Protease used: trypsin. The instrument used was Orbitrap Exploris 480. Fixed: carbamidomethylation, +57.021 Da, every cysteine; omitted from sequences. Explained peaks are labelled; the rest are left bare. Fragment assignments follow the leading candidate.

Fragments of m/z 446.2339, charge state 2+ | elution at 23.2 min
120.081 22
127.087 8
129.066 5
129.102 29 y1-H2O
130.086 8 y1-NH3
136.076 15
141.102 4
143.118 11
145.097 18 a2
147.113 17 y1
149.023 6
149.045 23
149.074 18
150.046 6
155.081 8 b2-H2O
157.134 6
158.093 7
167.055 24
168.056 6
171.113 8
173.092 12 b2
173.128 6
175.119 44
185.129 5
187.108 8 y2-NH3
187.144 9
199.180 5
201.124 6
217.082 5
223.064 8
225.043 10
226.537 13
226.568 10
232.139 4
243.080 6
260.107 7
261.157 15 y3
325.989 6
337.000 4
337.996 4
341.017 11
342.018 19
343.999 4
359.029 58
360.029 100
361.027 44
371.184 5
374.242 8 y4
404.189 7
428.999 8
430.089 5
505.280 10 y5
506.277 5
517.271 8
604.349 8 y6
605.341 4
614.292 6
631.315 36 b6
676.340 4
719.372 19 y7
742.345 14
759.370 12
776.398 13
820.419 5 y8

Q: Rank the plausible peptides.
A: ATDVMIGGK (confidence 99%)